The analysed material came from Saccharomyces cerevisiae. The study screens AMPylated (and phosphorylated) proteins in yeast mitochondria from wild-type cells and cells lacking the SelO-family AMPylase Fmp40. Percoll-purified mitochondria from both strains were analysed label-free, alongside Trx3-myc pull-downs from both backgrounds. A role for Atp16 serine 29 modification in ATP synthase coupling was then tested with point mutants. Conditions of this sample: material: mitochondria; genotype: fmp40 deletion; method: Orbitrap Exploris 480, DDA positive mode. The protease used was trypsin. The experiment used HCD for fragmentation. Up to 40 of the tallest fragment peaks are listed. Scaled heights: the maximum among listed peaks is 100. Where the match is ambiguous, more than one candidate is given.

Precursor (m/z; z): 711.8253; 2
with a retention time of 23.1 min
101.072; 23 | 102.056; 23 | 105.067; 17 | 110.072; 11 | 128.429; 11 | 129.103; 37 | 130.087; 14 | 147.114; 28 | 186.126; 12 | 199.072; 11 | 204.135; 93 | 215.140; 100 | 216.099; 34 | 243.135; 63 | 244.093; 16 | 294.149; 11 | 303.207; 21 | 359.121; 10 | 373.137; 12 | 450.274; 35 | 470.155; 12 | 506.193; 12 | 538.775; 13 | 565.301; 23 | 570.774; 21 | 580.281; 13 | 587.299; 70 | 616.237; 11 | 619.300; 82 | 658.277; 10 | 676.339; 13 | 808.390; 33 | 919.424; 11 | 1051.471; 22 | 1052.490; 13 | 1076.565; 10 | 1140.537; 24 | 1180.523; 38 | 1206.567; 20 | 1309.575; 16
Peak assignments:
ion	m/z
y1	147.114
y2	204.135
y3	303.207
y4	450.274
y5	565.301
y7	808.390
y9	1051.471
y10	1180.523
y11	1309.575
b2	243.135
y1-H2O	129.103
y1-NH3	130.087
y2-H2O	186.126
y6-NH3	676.339
y8-NH3	919.424
a2	215.140
DQ-CO internal	216.099
DQ internal	244.093
DQD internal	359.121
EDQ internal	373.137
DQDF internal	506.193
immonium Q	101.072
immonium E	102.056
Peptide call: IEEDQDQDFVGK (confidence 99%)
Formula: C60H91N15O25; Precursor error: +3.5 ppm; Cleavages seen: 9 of 11; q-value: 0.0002; Protein match: ABC1 family protein YPL109C, mitochondrial (YPL109C, Q02981); Position in protein: 450-461; Species: Saccharomyces cerevisiae; Residues the ladder does not order: D4-Q5, D6-Q7